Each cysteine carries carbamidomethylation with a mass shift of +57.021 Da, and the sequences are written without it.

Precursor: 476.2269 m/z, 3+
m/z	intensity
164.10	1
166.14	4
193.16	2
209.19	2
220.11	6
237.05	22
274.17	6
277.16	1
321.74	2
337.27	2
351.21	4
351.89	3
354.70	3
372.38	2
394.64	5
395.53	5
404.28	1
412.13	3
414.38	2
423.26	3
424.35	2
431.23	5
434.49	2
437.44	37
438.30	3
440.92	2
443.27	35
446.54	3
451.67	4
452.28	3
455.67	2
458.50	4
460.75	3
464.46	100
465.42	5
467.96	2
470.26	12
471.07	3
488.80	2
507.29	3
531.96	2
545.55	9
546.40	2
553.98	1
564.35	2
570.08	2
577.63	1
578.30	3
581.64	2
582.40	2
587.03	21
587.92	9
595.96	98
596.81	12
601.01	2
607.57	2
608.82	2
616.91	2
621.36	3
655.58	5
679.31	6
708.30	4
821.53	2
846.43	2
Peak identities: 507.29 y4, 621.36 y5 +N, 708.30 y6 +S, 354.70 y6++, 488.80 y8++ +MH, 545.55 y9++ +L, 595.96 y10++ +T, 443.27 y11+++ +H, 237.05 b2 +VH, 460.75 b8++, 587.03 y10-H2O++, 437.44 y11-H2O+++, 564.35 b5-H2O, 209.19 a2, 470.26 precursor-H2O+++
Rank 1: VHTLMHSNCTAR
Confidence: 0.99
Theoretical neutral mass: 1425.6605 Da; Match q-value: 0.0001; From protein: Uncharacterized protein (Tb11.55.0016, Q386Z1); Residues: 692-703; Species: Trypanosoma brucei; Measured neutral mass: 1425.659 Da

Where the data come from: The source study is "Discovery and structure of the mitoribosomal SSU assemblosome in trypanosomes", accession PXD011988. Derived from Trypanosoma brucei brucei TREU927. Conditions of this sample: strain: TREU927; material: affinity-purified mitoribosomal small subunit assembly intermediate. Protein cleavage by trypsin. Note that the instrument was LTQ Orbitrap Elite. Expect fragment mass errors of up to 0.5 m/z.